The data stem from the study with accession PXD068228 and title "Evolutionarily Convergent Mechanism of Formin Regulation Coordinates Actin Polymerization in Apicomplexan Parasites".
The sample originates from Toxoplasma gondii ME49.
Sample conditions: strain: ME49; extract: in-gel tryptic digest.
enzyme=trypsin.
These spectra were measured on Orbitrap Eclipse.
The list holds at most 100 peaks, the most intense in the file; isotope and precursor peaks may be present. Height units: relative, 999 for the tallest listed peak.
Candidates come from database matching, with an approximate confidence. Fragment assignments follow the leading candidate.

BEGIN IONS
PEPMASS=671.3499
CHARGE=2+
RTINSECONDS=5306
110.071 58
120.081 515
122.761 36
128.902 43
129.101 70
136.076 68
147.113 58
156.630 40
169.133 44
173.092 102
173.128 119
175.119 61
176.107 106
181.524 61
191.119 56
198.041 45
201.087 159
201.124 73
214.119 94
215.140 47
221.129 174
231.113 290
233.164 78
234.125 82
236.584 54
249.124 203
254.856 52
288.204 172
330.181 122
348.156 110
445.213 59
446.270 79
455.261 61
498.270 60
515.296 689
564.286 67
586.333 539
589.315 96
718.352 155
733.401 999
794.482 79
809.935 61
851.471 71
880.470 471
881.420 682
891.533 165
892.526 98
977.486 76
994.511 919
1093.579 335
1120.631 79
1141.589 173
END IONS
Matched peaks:
- immonium F, 120.081
- internal TV-CO, 173.128
- y1+, 175.119
- internal TV, 201.124
- internal VN, 214.119
- a2+, 221.129
- b2-H2O+, 231.113
- b2+, 249.124
- b3-H2O+, 330.181
- b4-NH3+, 445.213
- y5-NH3+, 498.270
- y5+, 515.296
- y6+, 586.333
- y7+, 733.401
- y8+, 880.470
- y9-NH3+, 977.486
- y9+, 994.511
- y10+, 1093.579
Rank 1: FTVNFFAPVSGR
Confidence in the match: 99%
PTMs: none
Calculated mass: 1340.6877 Da
Mass error: -1.8 ppm
Protein: ubiquitinyl hydrolase 1 (TGME49_246090, A0A125YZJ4)
Protein positions: 344-355
Taxon: Toxoplasma gondii
Residues whose order the peaks leave open: F1-T2, P8-G11